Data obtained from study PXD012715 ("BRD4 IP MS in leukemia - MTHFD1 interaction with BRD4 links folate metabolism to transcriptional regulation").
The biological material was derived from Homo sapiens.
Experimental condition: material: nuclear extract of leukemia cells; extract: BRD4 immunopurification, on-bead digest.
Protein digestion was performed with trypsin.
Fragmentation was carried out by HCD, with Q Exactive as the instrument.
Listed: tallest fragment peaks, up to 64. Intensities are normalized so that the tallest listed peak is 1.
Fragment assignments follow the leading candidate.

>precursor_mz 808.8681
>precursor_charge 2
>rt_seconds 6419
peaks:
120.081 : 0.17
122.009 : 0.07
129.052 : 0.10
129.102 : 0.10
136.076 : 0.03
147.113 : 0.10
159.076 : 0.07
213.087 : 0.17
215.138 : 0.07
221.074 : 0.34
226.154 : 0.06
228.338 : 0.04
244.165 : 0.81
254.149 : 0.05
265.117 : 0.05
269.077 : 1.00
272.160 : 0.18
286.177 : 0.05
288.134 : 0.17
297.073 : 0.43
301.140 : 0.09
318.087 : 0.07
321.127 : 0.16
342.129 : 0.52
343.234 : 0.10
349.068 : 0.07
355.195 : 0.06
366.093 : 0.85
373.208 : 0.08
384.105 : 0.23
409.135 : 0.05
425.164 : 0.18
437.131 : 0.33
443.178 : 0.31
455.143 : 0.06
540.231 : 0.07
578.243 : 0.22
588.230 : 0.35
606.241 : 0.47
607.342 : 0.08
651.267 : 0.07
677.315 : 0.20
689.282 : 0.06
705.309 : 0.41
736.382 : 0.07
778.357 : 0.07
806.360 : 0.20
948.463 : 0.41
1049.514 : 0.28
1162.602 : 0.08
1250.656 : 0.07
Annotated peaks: 269.08 = a2+, 366.09 = b3-H2O+, 244.17 = y2+, 342.13 = internal-PDE, 606.24 = internal-PDETY, 297.07 = b2+, 948.46 = y8+, 705.31 = internal-PDETYV, 437.13 = b4-H2O+, 443.18 = internal-TPDE, 1049.51 = y9+, 384.11 = b3+, 272.16 = internal-SAL, 120.08 = imm. F, 213.09 = internal-PD, 343.23 = y3+, 129.10 = y1-H2O+, 147.11 = y1+, 1162.60 = y10+, 607.34 = y5+, 373.21 = internal-SALT, 651.27 = b6-H2O+, 122.01 = a1+, 215.14 = internal-LT, 736.38 = y6+, 159.08 = internal-SA, 226.15 = y2-H2O+, 455.14 = b4+, 254.15 = internal-SAL-H2O, 286.18 = internal-ALT, 265.12 = internal-TY, 136.08 = imm. Y
Potential peptides: {"C(+45.99)FSALTPDETYVPK": 0.99}
Modifications: methylthio (MMTS) blocking on C1
Elemental formula: C72H109N15O23S2
Calculated mass: 1615.7262 Da
Precursor error: -2.8 ppm
Intensity explained: 75%
Backbone bonds with an ion: 10 of 13
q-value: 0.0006
Protein match: Albumin (ALB, P02769)
Location: 510-523
Measured neutral mass: 1615.722 Da
Specificity: one end was not made by the enzyme
Stretches of unproven order: C1-F2, P7-D8, T10-Y11